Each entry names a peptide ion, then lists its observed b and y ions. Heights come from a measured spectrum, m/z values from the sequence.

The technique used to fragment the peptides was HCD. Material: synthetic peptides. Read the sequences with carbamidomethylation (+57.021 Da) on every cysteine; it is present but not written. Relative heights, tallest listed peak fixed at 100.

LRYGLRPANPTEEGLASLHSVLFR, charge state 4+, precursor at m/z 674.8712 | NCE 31
175.119 27 y1+
217.132 13 b3++
322.187 7 y2+
379.719 67 y6++
380.221 33 b10+++
435.271 13 y3+
436.261 13 y7++
479.777 13 y8++
515.296 13 y9++
521.301 13 b9++
534.340 20 y4+
609.323 7 b17+++
620.352 13 b11++
621.372 100 y5+
684.873 27 b12++
692.704 13 b19+++
721.715 13 b20+++
749.394 20 b13++
758.431 73 y6+
777.905 100 b14++
828.441 13 y15++
834.447 53 b15++
869.965 27 b16++
913.481 60 b17++
958.547 27 y8+
970.023 47 b18++
1029.584 13 y9+

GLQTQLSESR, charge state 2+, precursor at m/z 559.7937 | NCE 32
171.113 28 b2+
175.119 7 y1+
262.151 30 y2+
299.171 17 b3+
391.194 13 y3+
400.219 8 b4+
474.741 4 y8++
478.226 66 y4+
528.278 2 b5+
591.310 67 y5+
641.362 1 b6+
719.368 45 y6+
820.416 100 y7+
948.474 28 y8+

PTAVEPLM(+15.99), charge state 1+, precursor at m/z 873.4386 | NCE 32
166.053 26 y1+
199.108 8 b2+
270.145 22 b3+
279.137 26 y2+
369.213 19 b4+
376.190 100 y3+
498.256 28 b5+
505.233 9 y4+
595.309 8 b6+
708.393 5 b7+

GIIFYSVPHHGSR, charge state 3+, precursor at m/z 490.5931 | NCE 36
171.113 11 b2+
175.119 7 y1+
228.619 2 y4++
284.197 6 b3+
297.149 13 y5++
319.172 11 y3+
345.675 35 y6++
395.209 3 y7++
438.725 3 y8++
456.231 26 y4+
520.257 8 y9++
593.290 10 y5+
593.791 2 y10++
690.343 100 y6+
789.411 7 y7+
876.443 26 y8+
1039.507 8 y9+

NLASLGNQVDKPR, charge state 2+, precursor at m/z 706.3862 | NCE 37
175.119 11 y1+
228.134 90 b2+
272.172 41 y2+
299.171 39 b3+
386.203 12 b4+
400.267 84 y3+
428.735 2 y7++
457.246 11 y8++
513.788 9 y9++
515.294 17 y4+
557.304 12 y10++
592.823 14 y11++
614.362 18 y5+
649.365 2 y12++
742.421 14 y6+
856.464 18 y7+
897.479 3 b9+
913.485 100 y8+
1026.569 33 y9+
1113.601 83 y10+
1184.638 70 y11+

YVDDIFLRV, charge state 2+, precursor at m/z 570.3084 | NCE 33
263.139 11 b2+
274.187 3 y2+
378.166 2 b3+
387.271 4 y3+
493.193 4 b4+
534.340 19 y4+
647.424 24 y5+
762.451 21 y6+
877.478 100 y7+
976.546 15 y8+

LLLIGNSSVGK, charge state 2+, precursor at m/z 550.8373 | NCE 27
204.134 6 y2+
227.175 100 b2+
303.203 2 y3+
340.259 43 b3+
381.211 3 y8++
390.235 2 y4+
437.753 18 y9++
453.344 4 b4+
477.267 4 y5+
494.295 3 y10++
591.310 7 y6+
648.331 95 y7+
761.415 74 y8+
874.499 94 y9+
987.583 7 y10+